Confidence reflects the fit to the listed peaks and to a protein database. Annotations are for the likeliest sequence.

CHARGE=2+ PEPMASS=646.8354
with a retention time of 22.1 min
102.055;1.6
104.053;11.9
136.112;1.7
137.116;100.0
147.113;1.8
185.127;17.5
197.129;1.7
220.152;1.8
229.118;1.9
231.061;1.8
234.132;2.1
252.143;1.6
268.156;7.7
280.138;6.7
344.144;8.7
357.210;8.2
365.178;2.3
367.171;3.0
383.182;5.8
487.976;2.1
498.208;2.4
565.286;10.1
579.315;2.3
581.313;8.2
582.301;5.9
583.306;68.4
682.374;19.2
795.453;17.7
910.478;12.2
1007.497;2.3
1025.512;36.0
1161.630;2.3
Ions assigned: 185.127: y1 +R[Label:13C(6)15N(4)] | 357.210: y3 +TA | 583.306: y5 +PE | 682.374: y6 +V | 795.453: y7 +L | 910.478: y8 +D | 1025.512: y9 +D | 1161.630: y10 +K[Label:13C(6)15N(2)] | 581.313: y10(2+) | 268.156: b2 +MK[Label:13C(6)15N(2)] | 383.182: b3 +D | 498.208: b4 +D | 1007.497: y9-H2O | 197.129: int. VP | 229.118: int. DL | 231.061: int. DD | 252.143: int. K[Label:13C(6)15N(2)]D | 344.144: int. DDL | 367.171: int. K[Label:13C(6)15N(2)]DD | 102.055: Imm-E | 104.053: Imm-M
Suggested sequence: MK[Label:13C(6)15N(2)]DDLVPETAR[Label:13C(6)15N(4)] [0.99]
Calculated monoisotopic mass: 1291.6561 Da
Error: +0.1 ppm
Matched intensity: 64%
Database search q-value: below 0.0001
Protein's organism: Homo sapiens
Measured neutral mass: 1291.656 Da
Stretches of unproven order: P7-E8, T9-A10

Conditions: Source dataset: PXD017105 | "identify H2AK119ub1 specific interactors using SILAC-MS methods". Organism: Homo sapiens. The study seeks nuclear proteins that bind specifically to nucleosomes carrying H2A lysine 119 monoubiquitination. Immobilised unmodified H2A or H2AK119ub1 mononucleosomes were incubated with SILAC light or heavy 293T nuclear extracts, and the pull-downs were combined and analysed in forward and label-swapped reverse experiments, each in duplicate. SILAC-labelled 293T nuclear extract; pull-down with biotinylated H2A or H2AK119ub1 mononucleosomes on streptavidin beads; light and heavy eluates combined, in-gel digested; nano-LC-MS/MS on Easy nLC 1000 with Q Exactive. Conditions of this sample: strain: HEK293T; material: nuclear extract pull-down; extract: mononucleosome pull-down, in-gel digest; bait: H2AK119ub1 mononucleosome and unmodified H2A mononucleosome mixed. Digestion enzyme: trypsin. Instrument and fragmentation method: Q Exactive, HCD.